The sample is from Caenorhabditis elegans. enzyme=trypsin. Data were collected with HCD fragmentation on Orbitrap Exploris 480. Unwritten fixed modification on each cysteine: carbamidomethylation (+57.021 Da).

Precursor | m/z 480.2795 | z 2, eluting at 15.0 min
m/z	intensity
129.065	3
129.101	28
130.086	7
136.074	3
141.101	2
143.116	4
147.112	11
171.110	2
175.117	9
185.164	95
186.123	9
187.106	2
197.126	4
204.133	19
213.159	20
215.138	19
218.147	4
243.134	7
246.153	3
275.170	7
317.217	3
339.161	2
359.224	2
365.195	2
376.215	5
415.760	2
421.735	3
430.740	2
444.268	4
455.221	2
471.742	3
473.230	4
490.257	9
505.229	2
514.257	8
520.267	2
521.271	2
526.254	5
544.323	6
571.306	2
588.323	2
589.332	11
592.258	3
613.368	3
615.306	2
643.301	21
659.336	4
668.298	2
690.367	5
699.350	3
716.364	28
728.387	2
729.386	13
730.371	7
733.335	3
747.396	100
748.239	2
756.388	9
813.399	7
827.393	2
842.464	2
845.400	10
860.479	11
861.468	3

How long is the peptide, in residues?
10 residues long.

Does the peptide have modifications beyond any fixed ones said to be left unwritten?
Nope.

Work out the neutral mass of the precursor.
958.544 Da; that is (m/z − 1.00728) times 2.

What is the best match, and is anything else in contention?
VIGTVNTAGK
P(correct): 0.99
Other contenders: none found

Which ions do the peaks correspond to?
y1 (147.112), y2 (204.133), y3 (275.170), y4 (376.215), y5 (490.257), y6 (589.332), y7 (690.367), y8 (747.396), y9 (860.479), y9++ (430.740), b2 (213.159), y1-H2O (129.101), y1-NH3 (130.086), y2-H2O (186.123), y2-NH3 (187.106), y5-NH3 (473.230), y8-H2O (729.386), y8-NH3 (730.371), y8-H2O++ (365.195), y9-H2O (842.464), y9-H2O++ (421.735), a2 (185.164), int(AG) (129.065)